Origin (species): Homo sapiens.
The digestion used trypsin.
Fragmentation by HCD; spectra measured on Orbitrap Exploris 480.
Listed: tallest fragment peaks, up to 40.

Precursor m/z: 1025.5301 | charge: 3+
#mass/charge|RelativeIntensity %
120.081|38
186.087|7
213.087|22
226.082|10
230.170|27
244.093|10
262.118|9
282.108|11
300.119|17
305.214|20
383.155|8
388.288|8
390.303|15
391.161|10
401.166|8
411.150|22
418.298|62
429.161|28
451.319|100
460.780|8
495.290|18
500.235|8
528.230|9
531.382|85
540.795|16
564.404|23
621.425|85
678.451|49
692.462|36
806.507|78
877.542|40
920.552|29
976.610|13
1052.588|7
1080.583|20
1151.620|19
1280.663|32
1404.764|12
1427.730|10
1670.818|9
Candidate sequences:
1) [TMTpro]-LIFQNC[Carbamidomethyl]AEFNEPDSEVANAGIK[TMTpro]	very high
PTMs: a TMTpro tag on the N-terminus, carbamidomethylation on C6 and a TMTpro tag on K22 | Elemental formula: C123[13C]14H214N30[15N]4O43S | Calculated monoisotopic mass: 3073.5676 Da | Intensity explained: 88% | Cleavages seen: 16 of 21 | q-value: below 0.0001 | Protein: Transcription intermediary factor 1-alpha (TRIM24, O15164) | Protein positions: 971-992 | Order not fixed by the main ion series: N10-E11, P12-E15, A17-N18
Peak annotations: y1 at 451.319, y2 at 564.404, y3 at 621.425, y4 at 692.462, y6 at 877.542, y7 at 976.610, y11 at 1404.764, b1 at 418.298, b2 at 531.382, b3 at 678.451, b4 at 806.507, b5 at 920.552, b6 at 1080.583, b7 at 1151.620, b8 at 1280.663, b9 at 1427.730, b11 at 1670.818, a1 at 390.303, a6 at 1052.588, internal AN at 186.087, internal PD at 213.087, internal NE-H2O at 226.082, internal NE at 244.093, internal FN at 262.118, internal PDS-H2O at 282.108, internal PDS at 300.119, internal EFN at 391.161, internal EPDS at 429.161, internal PDSEV at 528.230, imm. F at 120.081, whole tag at 305.214